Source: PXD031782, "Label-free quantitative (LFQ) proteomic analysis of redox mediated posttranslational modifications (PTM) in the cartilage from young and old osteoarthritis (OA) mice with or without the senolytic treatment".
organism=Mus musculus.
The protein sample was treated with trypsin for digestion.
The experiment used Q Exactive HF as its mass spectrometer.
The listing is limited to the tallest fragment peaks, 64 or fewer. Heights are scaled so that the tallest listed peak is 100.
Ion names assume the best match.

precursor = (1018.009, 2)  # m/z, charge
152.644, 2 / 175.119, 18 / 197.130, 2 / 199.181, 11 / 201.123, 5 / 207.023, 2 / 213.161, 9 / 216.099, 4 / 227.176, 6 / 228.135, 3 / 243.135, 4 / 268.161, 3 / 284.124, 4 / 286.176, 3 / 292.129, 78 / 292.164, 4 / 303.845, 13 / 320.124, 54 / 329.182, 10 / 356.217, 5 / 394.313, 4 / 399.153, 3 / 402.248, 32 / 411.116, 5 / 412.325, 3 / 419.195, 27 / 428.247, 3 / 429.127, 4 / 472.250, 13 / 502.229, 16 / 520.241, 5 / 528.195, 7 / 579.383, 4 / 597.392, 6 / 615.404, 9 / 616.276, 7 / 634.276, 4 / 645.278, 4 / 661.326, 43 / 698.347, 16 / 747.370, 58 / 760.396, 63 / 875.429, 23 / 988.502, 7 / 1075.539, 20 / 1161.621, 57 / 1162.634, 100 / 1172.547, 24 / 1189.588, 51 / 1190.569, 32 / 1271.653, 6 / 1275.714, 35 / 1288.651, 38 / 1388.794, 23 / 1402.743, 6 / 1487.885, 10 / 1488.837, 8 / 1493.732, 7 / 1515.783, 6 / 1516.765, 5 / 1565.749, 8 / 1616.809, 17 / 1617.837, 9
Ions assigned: 175.12 y1 +R; 402.25 y3 +NI; 661.33 y6 +GSD; 760.40 y7 +V; 875.43 y8 +D; 988.50 y9 +L; 1075.54 y10 +S; 1189.59 y11 +N; 1288.65 y12 +V; 1515.78 y14 +NL; 1616.81 y15 +T; 320.12 b2 +[Carbamidomethyl]-DF; 419.20 b3 +V; 520.24 b4 +T; 634.28 b5 +N; 747.37 b6 +L; 1172.55 y11-NH3; 502.23 b4-H2O; 616.28 b5-H2O; 292.13 a2; 201.12 int. VT; 213.16 int. LV; 216.10 int. TN; 228.14 int. NL; 329.18 int. TNL
Call: [Carbamidomethyl]-DFVTNLVNSLDVGSDNIR
Confidence: fair